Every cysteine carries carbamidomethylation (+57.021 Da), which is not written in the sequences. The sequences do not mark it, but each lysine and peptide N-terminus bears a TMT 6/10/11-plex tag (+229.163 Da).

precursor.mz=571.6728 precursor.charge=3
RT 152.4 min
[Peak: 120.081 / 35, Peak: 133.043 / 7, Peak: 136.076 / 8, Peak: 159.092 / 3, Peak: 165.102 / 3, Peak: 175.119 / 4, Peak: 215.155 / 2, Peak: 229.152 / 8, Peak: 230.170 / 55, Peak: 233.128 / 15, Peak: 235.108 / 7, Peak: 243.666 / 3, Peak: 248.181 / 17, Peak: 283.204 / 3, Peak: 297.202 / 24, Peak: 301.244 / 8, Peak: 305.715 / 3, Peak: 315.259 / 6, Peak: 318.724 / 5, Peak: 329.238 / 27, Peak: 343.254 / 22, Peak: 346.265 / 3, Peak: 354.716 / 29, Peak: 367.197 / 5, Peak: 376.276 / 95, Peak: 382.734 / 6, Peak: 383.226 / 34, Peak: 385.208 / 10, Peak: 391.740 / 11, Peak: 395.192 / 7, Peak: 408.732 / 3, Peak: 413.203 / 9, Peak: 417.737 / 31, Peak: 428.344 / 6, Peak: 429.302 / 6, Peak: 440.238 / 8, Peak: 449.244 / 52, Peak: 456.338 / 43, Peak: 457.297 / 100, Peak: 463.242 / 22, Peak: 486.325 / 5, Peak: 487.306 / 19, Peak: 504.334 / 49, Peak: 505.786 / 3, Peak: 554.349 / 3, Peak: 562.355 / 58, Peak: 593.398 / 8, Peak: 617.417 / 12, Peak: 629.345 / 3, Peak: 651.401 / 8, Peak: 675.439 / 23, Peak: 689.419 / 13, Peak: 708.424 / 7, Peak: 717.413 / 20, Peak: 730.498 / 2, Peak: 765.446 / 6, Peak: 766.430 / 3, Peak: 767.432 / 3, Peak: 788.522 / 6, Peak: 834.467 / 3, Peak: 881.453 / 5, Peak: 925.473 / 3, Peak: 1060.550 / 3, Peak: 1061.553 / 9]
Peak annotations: 376.276 y(1); 562.355 y(2); 675.439 y(3); 788.522 y(4); 343.254 b(1); 456.338 b(2); 593.398 b(3); 297.202 b(3)++; 708.424 b(4); 354.716 b(4)++; 765.446 b(5); 383.226 b(5)++; 925.473 b(6); 463.242 b(6)++; 315.259 a(1); 428.344 a(2); 133.043 immonium C(cam); 159.092 immonium W; 230.170 intact tag
Peptide: LIHDGCLLWK
Probability: 90%
Calculated monoisotopic mass: 1711.9849 Da; Share of listed intensity explained: 45%; From protein: Rho guanine nucleotide exchange factor 2 (ARHGEF2, Q92974); Species: Homo sapiens; Measured neutral mass: 1711.997 Da
Probably co-isolated: VQPYLDDFQK [z=3] - 457.297 b(2); 504.334 y(2); 554.349 b(3); 651.401 y(3); 717.413 b(4); 766.430 y(4); 881.453 y(5); 1060.550 b(7)

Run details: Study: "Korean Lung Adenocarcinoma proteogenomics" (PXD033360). In terms of species, the sample is from Homo sapiens. The sample: material: lung tissue; clinical group: never-smoker lung adenocarcinoma without EGFR or ALK alteration; extract: tryptic peptides, high-pH reversed-phase fraction, global proteome; fraction: 21. Enzyme: trypsin. The measurements used Q Exactive as the mass spectrometer and HCD for fragmentation.